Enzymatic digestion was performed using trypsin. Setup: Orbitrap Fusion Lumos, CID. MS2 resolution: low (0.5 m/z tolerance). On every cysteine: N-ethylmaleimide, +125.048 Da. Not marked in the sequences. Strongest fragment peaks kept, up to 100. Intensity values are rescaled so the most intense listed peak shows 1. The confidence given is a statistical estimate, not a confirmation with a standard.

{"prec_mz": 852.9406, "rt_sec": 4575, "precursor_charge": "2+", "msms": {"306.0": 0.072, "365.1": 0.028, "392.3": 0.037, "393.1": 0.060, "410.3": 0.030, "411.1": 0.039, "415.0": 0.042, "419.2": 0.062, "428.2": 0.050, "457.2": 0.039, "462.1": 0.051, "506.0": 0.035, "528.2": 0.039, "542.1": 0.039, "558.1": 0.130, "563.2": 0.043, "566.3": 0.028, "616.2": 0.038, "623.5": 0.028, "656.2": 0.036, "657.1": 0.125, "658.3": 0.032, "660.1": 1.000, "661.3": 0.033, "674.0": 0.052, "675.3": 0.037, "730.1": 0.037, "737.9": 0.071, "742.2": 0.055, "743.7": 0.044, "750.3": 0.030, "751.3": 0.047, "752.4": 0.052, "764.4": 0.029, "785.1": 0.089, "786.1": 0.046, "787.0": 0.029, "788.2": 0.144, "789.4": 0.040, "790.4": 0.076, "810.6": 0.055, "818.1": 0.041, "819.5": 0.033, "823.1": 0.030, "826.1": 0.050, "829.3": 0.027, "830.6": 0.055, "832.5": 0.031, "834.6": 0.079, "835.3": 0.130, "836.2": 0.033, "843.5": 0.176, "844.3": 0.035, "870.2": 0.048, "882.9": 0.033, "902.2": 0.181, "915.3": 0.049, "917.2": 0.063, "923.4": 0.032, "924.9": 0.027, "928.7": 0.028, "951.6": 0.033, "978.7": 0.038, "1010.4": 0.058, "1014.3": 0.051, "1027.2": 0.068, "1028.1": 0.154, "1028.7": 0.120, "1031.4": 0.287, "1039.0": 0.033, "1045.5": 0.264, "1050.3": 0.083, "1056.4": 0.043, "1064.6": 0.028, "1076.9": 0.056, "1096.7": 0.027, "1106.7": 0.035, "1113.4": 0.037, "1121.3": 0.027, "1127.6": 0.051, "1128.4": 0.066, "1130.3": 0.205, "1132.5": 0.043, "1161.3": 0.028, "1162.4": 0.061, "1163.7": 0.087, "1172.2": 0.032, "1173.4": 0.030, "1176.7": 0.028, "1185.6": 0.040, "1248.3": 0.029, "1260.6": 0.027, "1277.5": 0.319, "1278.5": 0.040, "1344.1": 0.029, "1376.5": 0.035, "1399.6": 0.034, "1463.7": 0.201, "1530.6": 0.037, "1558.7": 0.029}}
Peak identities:
| m/z | ion |
|---|---|
| 306.0 | y2 |
| 411.1 | b4-NH3 |
| 419.2 | y3 |
| 428.2 | b4 |
| 506.0 | y4 |
| 558.1 | b5-NH3 |
| 563.2 | y5 |
| 656.2 | b6-H2O |
| 657.1 | b6-NH3 |
| 658.3 | b6-NH3 M+1 |
| 660.1 | y6 |
| 661.3 | y6 M+1 |
| 785.1 | b7-H2O |
| 788.2 | y7 |
| 843.5 | prec-H2O++ |
| 902.2 | y8 |
| 917.2 | b8 |
| 1031.4 | y9 |
| 1045.5 | b9 |
| 1113.4 | y10-NH3 |
| 1130.3 | y10 |
| 1277.5 | y11 |
| 1278.5 | y11 M+1 |
| 1376.5 | y12 |
| 1399.6 | b13 |
| 1463.7 | y13 |
| 1530.6 | b14 |
| 1558.7 | y14-H2O |
Best candidate: QISVFVENQPGSLMR [99%]
PTMs: none
Formula: C74H121N21O23S
Monoisotopic mass: 1703.8665 Da
Intensity explained: 53%
Cleavages seen: 13 of 14
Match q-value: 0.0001
Observed mass: 1703.867 Da
Order not fixed by the main ion series: Q1-I2